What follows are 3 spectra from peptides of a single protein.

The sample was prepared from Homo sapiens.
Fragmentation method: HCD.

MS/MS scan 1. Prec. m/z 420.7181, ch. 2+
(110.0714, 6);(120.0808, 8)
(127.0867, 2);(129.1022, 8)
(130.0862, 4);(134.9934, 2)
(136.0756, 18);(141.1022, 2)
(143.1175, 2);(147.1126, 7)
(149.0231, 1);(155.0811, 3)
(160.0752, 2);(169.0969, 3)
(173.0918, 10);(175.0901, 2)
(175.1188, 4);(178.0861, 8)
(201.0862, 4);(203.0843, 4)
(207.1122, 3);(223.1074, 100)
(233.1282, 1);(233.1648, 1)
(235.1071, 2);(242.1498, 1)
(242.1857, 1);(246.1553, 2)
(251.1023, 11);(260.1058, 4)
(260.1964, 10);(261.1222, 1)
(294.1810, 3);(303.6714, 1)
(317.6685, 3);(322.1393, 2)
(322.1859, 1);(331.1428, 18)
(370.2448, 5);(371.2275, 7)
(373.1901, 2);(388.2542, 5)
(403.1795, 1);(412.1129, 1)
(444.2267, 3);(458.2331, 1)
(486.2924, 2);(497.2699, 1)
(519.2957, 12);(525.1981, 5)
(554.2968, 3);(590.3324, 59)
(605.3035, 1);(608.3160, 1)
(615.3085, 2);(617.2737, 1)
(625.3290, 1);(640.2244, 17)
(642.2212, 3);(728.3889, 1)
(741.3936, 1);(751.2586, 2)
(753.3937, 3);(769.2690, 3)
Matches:
#1 SYAMQLK, confident
Peak identities:
147.1126: y1
260.1964: y2
388.2542: y3
519.2957: y4
590.3324: y5
753.3937: y6
251.1023: b2
322.1393: b3
129.1022: y1-H2O
130.0862: y1-NH3
242.1857: y2-H2O
370.2448: y3-H2O
371.2275: y3-NH3
223.1074: a2
175.0901: AM-CO internal
203.0843: AM internal
207.1122: YA-CO internal
235.1071: YA internal
242.1498: QL internal
260.1058: MQ internal
331.1428: AMQ internal
373.1901: MQL internal
444.2267: AMQL internal
136.0756: imm. Y

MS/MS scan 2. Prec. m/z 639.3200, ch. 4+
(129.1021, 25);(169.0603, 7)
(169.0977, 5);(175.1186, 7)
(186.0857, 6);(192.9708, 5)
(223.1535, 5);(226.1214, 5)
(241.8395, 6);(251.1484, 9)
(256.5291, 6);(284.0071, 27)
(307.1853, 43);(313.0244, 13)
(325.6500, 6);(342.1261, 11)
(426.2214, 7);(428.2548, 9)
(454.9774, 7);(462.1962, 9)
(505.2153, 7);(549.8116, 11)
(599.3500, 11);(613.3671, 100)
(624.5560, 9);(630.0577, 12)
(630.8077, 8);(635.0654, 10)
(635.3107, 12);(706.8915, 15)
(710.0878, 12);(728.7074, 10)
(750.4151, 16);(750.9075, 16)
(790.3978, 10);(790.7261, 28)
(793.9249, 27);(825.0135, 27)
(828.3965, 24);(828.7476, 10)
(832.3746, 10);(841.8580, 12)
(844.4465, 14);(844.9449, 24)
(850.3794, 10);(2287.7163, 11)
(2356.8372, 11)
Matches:
#1 ANDAHQTETSSSQVKDNKPLVER, confident
Peak identities:
175.1186: y1
613.3671: y5
307.1853: y5^2
428.2548: y7^2
549.8116: y9^2
599.3500: y10^2
706.8915: y12^2
750.4151: y13^2
793.9249: y14^2
844.4465: y15^2
790.3978: y21^3
828.3965: y22^3
186.0857: b2
850.3794: b16^2
169.0603: b2-NH3
841.8580: b16-NH3^2
635.0654: precursor-NH3^4
635.3107: precursor-NH3^4 isotope
844.9449: y15^2 isotope

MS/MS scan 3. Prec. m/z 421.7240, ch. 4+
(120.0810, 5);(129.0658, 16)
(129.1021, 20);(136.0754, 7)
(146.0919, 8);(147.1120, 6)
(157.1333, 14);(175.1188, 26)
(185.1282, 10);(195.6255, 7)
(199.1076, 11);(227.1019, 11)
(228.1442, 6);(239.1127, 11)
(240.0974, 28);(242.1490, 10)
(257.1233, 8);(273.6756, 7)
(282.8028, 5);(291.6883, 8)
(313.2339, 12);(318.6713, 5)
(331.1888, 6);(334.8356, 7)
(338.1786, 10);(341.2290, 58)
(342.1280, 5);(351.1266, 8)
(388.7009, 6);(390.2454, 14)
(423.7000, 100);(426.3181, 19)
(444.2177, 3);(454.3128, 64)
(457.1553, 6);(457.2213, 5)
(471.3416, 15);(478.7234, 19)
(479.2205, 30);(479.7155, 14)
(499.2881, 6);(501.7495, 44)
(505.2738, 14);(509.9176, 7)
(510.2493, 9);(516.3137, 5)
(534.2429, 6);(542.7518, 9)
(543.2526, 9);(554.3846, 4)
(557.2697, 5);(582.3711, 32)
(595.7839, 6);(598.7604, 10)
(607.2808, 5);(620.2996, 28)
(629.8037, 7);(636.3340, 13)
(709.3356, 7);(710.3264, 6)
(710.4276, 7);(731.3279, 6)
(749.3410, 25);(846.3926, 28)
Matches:
#1 RALLQQQPEDDSKR, confident
Peak identities:
175.1188: y1
390.2454: y3
195.6255: y3^2
505.2738: y4
620.2996: y5
749.3410: y6
846.3926: y7
423.7000: y7^2
282.8028: y7^3
228.1442: b2
341.2290: b3
454.3128: b4
582.3711: b5
291.6883: b5^2
710.4276: b6
731.3279: y6-H2O
478.7234: y8-H2O^2
479.2205: y8-NH3^2
542.7518: y9-H2O^2
607.2808: y10-NH3^2
313.2339: a3
426.3181: a4
157.1333: AL-CO internal
185.1282: AL internal
199.1076: PE-CO internal
227.1019: PE internal
242.1490: LQ internal
257.1233: QQ internal
342.1280: PED internal
457.1553: PEDD internal
543.2526: y9-H2O^2 isotope

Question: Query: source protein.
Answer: Signal recognition particle subunit SRP68 (SRP68, Q9UHB9).

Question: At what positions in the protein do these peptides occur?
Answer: SYAMQLK (136-142), RALLQQQPEDDSKR (404-417), ANDAHQTETSSSQVKDNKPLVER (535-557).

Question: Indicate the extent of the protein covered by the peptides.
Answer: 7% coverage, from 44 of 627 residues.